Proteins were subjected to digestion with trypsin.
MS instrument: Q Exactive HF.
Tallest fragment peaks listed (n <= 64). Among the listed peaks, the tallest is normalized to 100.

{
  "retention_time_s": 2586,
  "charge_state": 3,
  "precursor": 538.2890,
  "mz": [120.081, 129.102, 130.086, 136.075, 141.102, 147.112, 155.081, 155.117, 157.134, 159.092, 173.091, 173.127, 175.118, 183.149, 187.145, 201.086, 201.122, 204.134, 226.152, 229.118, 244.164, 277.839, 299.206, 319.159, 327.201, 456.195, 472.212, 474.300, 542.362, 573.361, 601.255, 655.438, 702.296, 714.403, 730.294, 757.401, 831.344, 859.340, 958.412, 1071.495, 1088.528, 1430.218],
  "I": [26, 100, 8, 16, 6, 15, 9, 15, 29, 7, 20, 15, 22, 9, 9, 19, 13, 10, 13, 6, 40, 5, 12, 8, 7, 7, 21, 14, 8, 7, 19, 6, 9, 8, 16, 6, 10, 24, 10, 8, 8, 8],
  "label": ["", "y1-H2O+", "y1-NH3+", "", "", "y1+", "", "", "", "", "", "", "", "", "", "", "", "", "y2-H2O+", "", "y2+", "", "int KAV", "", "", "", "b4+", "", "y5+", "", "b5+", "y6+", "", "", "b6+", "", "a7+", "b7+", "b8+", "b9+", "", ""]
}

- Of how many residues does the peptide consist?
  Length: 14 residues.

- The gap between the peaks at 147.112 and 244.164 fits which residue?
  The interval measures 97.052 and matches proline (P), residue mass 97.053.

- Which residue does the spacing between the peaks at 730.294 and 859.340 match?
  gap=129.046; residue=glutamate (E); residue mass=129.043

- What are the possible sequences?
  {"RAEDEEEVLKAVPK": "very high"}

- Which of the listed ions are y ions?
  y1, y2, y5 and y6.